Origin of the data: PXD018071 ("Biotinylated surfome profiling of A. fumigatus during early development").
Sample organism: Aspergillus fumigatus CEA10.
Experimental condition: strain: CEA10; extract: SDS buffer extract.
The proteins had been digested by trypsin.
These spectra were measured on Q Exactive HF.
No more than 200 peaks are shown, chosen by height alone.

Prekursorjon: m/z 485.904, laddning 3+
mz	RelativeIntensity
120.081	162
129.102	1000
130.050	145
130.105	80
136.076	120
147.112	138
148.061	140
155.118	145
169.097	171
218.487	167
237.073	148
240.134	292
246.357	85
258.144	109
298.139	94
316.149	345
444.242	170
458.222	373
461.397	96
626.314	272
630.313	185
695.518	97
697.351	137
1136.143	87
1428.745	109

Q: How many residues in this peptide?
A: Residues: 14.

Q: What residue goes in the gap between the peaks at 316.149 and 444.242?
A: Difference 128.093, in line with lysine (K) (residue mass 128.095).

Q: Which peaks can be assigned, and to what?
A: 148.061 y1 +E | 316.149 y3 +PA | 444.242 y4 +K | 630.313 y6 +GE | 258.144 b2 +KE | 458.222 b4 +EA | 626.314 b6 +PA | 697.351 b7 +A | 130.050 y1-H2O | 298.139 y3-H2O | 240.134 b2-H2O | 169.097 AP internal

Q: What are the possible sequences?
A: KEEAPAAEGEKPAE
ID confidence: 99%
Other possibilities: none in contention

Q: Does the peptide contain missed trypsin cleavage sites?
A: 1, namely after K1.